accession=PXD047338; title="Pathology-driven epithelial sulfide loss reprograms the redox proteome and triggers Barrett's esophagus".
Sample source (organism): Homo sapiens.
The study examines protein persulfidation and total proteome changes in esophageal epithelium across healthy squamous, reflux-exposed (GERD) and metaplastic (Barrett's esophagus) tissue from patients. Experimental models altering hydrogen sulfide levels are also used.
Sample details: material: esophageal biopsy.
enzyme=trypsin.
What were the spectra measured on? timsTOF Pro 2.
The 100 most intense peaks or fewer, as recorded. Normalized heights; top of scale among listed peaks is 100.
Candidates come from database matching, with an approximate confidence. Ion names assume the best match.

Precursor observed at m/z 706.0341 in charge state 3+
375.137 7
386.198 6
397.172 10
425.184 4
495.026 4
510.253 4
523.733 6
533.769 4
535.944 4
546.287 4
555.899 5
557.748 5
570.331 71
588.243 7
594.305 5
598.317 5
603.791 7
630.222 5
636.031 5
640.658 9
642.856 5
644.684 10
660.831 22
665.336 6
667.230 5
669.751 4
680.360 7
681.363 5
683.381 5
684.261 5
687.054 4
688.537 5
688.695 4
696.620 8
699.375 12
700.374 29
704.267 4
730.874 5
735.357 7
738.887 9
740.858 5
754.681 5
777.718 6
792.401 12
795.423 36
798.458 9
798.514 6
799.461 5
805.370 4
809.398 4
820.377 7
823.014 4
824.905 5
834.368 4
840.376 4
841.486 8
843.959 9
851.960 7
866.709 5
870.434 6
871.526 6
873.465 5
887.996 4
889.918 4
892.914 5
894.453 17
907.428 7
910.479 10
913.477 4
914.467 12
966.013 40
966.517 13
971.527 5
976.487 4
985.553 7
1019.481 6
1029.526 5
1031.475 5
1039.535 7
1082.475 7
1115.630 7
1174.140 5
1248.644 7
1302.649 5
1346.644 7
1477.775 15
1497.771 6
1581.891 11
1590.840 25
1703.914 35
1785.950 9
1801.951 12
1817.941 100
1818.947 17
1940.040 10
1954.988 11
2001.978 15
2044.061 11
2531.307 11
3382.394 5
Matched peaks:
y5 570.331
y6 +E 699.375
y7 +V 798.458
y8 +D 913.477
y11(2+) +PYF 660.831
y12(2+) +R 738.887
y13(2+) +L 795.423
y14(2+) +I 851.960
y15 +D 1817.941
y16(2+) +I 966.013
y10-NH3(2+) 603.791
y11-H2O 1302.649
b4-NH3 397.172
b5-NH3 510.253
b9-NH3 1039.535
prec-NH3(3+) 700.374
y7 isotope 799.461
y16(2+) isotope 966.517
y15 isotope 1818.947
ID: ANIDILRPYFDVEPAQVR
Confidence: very likely, 90%
Mods: none | Elemental formula: C96H150N26O28 | Precursor error: -14.5 ppm | Matched intensity: 41% | Backbone bonds with an ion: 10 of 17 | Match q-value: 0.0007 | Source protein: Protein YIPF3 (YIPF3, Q9GZM5) | Location: 113-130 | Protein's organism: Homo sapiens | Precursor neutral mass: 2115.080 Da